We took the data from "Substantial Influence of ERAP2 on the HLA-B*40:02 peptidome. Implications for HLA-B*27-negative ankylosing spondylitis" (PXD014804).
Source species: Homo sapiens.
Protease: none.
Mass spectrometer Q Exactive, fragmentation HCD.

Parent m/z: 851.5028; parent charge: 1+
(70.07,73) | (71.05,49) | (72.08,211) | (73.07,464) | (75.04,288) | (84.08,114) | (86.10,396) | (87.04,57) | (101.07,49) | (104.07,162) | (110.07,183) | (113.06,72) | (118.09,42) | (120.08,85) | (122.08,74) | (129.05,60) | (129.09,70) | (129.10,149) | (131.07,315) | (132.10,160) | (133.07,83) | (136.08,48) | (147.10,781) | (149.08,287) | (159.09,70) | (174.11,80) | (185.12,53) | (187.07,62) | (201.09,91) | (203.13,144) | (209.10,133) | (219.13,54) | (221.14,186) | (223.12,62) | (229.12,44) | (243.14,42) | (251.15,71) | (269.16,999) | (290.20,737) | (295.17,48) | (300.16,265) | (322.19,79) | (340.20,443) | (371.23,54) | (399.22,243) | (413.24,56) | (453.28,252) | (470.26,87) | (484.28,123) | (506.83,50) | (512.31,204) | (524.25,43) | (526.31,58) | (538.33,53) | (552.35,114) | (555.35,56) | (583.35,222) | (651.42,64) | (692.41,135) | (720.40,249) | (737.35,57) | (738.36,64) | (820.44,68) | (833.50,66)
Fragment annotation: y1 at 132.10, y2 at 269.16, y3 at 340.20, y4 at 453.28, y5 at 552.35, y6 at 651.42, b2 at 201.09, b3 at 300.16, b4 at 399.22, b5 at 512.31, b6 at 583.35, b7 at 720.40, y2-H2O at 251.15, y3-H2O at 322.19, a4 at 371.23, a6 at 555.35, a7 at 692.41, parent-H2O at 833.50, int AH at 209.10, int EV at 229.12, immonium V at 72.08, immonium L/I at 86.10, immonium H at 110.07
Best hit: AEVVLAHL
Confidence: 0.99
Share of listed intensity explained: 46%; Bonds covered: 6 of 7; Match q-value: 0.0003; Protein match: Dolichyl-diphosphooligosaccharide--protein glycosyltransferase subunit 1 (RPN1, P04843); Taxon: Homo sapiens; Measured neutral mass: 850.496 Da; Residues whose order the peaks leave open: A1-E2